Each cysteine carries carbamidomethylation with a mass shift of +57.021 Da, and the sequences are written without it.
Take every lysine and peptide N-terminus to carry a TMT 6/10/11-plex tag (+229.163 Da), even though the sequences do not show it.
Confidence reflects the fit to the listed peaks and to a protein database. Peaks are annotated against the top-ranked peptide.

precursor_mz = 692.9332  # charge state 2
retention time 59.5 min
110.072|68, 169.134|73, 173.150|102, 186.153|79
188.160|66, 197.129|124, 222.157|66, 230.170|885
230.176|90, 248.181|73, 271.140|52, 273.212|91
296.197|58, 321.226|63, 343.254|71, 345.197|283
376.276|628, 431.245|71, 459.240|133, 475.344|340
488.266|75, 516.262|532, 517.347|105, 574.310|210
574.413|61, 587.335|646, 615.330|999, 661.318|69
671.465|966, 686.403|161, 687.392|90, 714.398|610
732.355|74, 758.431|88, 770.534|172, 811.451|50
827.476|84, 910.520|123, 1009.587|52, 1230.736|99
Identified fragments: 169.134 int(VP-CO); 197.129 int(VP); 230.170 whole tag; 271.140 int(NGV); 296.197 int(VVP); 345.197 b1+; 376.276 y1+; 431.245 a2+; 459.240 b2+; 475.344 y2+; 488.266 a3+; 516.262 b3+; 574.413 y3+; 587.335 a4+; 615.330 b4+; 671.465 y4+; 686.403 a5+; 714.398 b5+; 770.534 y5+; 811.451 b6+; 910.520 b7+; 1009.587 b8+
First choice: DNGVVPVVK
Chance of being right: 99%
PTMs: only the fixed ones | Molecular formula: C57[13C]8H111N13[15N]2O17 | Precursor mass error: +1.9 ppm | Cleavages seen: 8 of 8 | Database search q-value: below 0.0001 | Source protein: Leucine--tRNA ligase, cytoplasmic (LARS1, Q9P2J5) | Taxon: Homo sapiens | Observed mass: 1383.852 Da

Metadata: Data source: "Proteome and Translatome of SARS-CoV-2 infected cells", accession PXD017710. The sample analysed here came from Homo sapiens. Sample conditions: run type: fraction series; material: cells; fraction: 4. The digestion used trypsin. These are HCD spectra acquired on Q Exactive HF.